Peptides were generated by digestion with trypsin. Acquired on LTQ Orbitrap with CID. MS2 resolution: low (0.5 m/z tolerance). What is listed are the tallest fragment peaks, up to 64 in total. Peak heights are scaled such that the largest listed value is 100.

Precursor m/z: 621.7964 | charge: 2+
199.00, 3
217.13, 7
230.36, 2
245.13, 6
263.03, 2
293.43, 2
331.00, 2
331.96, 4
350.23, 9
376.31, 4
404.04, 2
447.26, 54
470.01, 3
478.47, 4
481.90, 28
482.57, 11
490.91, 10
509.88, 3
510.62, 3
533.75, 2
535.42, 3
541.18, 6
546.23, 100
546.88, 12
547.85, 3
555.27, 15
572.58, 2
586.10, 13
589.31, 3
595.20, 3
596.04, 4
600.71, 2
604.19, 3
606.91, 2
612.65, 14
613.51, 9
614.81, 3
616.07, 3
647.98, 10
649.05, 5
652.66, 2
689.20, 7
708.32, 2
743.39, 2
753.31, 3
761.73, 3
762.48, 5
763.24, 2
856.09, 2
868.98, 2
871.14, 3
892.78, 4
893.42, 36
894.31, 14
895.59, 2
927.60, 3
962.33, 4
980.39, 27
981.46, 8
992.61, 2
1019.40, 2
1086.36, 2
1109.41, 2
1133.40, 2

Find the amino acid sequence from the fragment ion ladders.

Precursor record: m/z 621.7964 | charge 2+ | neutral mass 1241.578 Da.

y series, read from the C-terminus, beginning at water plus a proton (19.018):
y2 263.03: +244.01 = a gap that could be D + E, or F + P, or L/I + M, or M(+15.99) + P
y3 350.23: +87.20 = S
y5 595.20: +244.97 = a gap that could be M + N
y6 708.32: +113.12 = L/I
From the final y ion to the whole peptide (MH+): 534.27 = a stretch of undetermined residues

Start at 1.007 (a proton) and follow the b series from the N-terminus:
b? 535.42: +534.41 = a stretch of undetermined residues
b? 762.48: +227.06 = a gap that could be A + R, or L/I + N, or Q + V
b? 893.42: +130.94 = M
b? 980.39: +86.97 = S
b? 1109.41: +129.02 = E
Last b ion to MH+ minus water: 115.16 = D

The complement of y 595.20 lies 114.09 from b 762.48: N

Reading, N- to C-terminus: {534.41}LNMSED (unresolved stretches are given as masses). L stands for leucine or isoleucine, which have the same mass.

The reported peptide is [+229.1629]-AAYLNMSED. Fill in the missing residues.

- [+229.1629]-AAY: calculated 534.300, observed 534.41
The peptide's calculated mass is 1241.580 Da.

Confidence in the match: 99%
What each peak is: 893.42 is b6 | 980.39 is b7 | 612.65 is prec-H2O++ | 894.31 is b6 M+1 | 350.23 is y3 | 981.46 is b7 M+1 | 245.13 is y2-H2O | 762.48 is b5 | 962.33 is b7-H2O | 595.20 is y5 | 535.42 is b3 | 263.03 is y2 | 1109.41 is b8 | 708.32 is y6